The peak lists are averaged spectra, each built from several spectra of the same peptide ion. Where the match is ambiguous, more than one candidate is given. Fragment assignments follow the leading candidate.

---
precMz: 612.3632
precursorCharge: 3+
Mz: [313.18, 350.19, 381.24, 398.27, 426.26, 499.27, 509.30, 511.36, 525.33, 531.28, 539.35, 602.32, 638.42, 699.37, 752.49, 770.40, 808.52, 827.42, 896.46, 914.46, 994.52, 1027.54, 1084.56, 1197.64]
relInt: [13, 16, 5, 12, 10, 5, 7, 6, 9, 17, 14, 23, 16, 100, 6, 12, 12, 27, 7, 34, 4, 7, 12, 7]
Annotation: 531.28 = y5; 602.32 = y6 +A; 699.37 = y7 +P; 350.19 = y7++; 770.40 = y8 +A; 827.42 = y9 +G; 914.46 = y10 +S; 1027.54 = y11 +L; 1084.56 = y12 +G; 1197.64 = y13 +L; 313.18 = b4; 426.26 = b5 +L; 539.35 = b6 +L; 638.42 = b7 +V; 808.52 = b9 +LG; 398.27 = a5; 511.36 = a6
First choice: GLAALLVLGLSGAPAADVAR
Est. probability: 99%
Lower-ranked matches: none found
Calculated mass: 1834.0676 Da | Explained intensity: 89%

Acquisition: In terms of species, the sample is from Zea mays. Fragmentation type: CID.